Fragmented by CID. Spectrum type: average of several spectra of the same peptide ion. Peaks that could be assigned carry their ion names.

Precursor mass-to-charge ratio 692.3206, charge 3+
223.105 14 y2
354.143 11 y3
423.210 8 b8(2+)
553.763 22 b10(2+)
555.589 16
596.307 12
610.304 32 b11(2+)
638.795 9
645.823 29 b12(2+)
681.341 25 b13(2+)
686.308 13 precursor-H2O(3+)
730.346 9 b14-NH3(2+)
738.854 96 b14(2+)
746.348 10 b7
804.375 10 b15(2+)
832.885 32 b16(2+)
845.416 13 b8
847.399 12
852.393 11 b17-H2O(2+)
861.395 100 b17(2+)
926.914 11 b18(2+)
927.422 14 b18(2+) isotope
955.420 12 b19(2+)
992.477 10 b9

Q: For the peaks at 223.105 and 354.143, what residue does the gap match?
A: The residue matching the gap of 131.038 is methionine (M), residue mass 131.040.

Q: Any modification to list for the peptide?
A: No, nothing to report.

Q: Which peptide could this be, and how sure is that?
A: VTHGVDHVFNLAADMGGMGF 99%